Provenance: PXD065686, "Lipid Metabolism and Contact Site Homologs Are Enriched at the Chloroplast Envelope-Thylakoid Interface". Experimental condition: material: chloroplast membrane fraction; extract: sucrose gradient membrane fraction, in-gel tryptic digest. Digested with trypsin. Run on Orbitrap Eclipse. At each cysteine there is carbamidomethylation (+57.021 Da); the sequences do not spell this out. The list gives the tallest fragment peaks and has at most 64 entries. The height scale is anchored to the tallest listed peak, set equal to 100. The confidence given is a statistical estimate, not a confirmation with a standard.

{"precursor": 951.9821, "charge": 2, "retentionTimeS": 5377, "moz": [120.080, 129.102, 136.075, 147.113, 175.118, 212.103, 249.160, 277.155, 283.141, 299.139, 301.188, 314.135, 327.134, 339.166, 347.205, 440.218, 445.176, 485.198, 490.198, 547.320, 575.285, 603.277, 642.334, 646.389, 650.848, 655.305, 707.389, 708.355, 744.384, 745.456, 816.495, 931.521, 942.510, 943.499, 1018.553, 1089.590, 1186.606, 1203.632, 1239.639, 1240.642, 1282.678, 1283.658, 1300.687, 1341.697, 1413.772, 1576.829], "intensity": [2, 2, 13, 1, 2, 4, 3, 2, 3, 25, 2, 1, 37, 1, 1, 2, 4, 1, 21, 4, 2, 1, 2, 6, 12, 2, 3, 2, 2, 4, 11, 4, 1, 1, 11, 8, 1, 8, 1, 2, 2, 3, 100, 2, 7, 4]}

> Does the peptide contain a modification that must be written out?
Modifications to report: none.

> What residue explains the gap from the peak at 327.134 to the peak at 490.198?
A gap of 163.064 fits tyrosine (Y), residue mass 163.063.

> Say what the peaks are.
175.118 is y(1), 347.205 is y(3), 547.320 is y(5), 646.389 is y(6), 745.456 is y(7), 816.495 is y(8), 931.521 is y(9), 1018.553 is y(10), 1089.590 is y(11), 1203.632 is y(12), 1300.687 is y(13), 650.848 is y(13)++, 1413.772 is y(14), 707.389 is y(14)++, 1576.829 is y(15), 327.134 is b(2), 490.198 is b(3), 603.277 is b(4), 1186.606 is y(12)-NH3, 1282.678 is y(13)-H2O, 1283.658 is y(13)-NH3, 642.334 is y(13)-NH3++, 299.139 is a(2), 575.285 is a(4), 212.103 is internal-PN, 249.160 is internal-YL-CO, 277.155 is internal-YL, 283.141 is internal-PNA, 440.218 is internal-YYL, 485.198 is internal-PNASD, 136.075 is immonium Y

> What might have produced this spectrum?
1. YYYLPNASDAVVSLATR: 99%

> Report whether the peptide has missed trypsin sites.
No.

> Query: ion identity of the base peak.
m/z 1300.687 corresponds to y(13), i.e. the last 13 residues (PNASDAVVSLATR), charge 1+.

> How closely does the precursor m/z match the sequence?
Taking 951.9834 as the calculated m/z, the error equals -1.4 ppm.

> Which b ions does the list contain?
b2, b3 and b4.